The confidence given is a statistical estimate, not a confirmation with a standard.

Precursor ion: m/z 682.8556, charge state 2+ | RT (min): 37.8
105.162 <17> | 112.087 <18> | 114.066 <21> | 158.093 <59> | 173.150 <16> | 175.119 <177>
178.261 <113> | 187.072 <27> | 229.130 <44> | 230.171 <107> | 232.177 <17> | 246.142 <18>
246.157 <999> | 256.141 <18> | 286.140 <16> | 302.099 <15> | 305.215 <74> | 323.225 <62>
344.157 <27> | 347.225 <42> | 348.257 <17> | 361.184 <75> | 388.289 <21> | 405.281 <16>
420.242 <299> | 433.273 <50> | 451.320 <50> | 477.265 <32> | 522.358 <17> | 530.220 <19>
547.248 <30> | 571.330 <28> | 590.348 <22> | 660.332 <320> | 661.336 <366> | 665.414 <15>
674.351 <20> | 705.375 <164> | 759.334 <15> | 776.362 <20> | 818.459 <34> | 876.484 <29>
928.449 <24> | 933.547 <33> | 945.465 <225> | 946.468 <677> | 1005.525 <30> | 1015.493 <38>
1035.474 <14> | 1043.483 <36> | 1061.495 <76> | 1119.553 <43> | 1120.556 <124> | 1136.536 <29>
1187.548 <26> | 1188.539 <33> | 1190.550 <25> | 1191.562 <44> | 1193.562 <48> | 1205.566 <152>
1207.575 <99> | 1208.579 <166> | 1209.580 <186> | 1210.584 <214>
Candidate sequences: {"(tmtpro)-DGEVLEDQR": 0.95}
Modifications: a TMTpro tag on the N-terminus | Elemental formula: C50[13C]7H94N14[15N]2O22 | Calculated mass: 1363.6904 Da | Protein's organism: Mus musculus | Order not fixed by the main ion series: E3-V4, E6-Q8
Peak labels:
112.087: immonium R-NH3
158.093: y1-NH3
175.119: y1
286.140: int(GEV)
305.215: intact tag
420.242: b1
477.265: b2
530.220: y4-NH3
547.248: y4
660.332: y5
705.375: b4
818.459: b5
945.465: y8

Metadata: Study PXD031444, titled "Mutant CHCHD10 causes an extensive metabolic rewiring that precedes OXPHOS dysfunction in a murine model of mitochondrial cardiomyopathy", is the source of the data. The analysed material came from Mus musculus. Conditions of this sample: material: heart. Digestion protease: trypsin. Instrument: Orbitrap Fusion Lumos (fragmentation by HCD).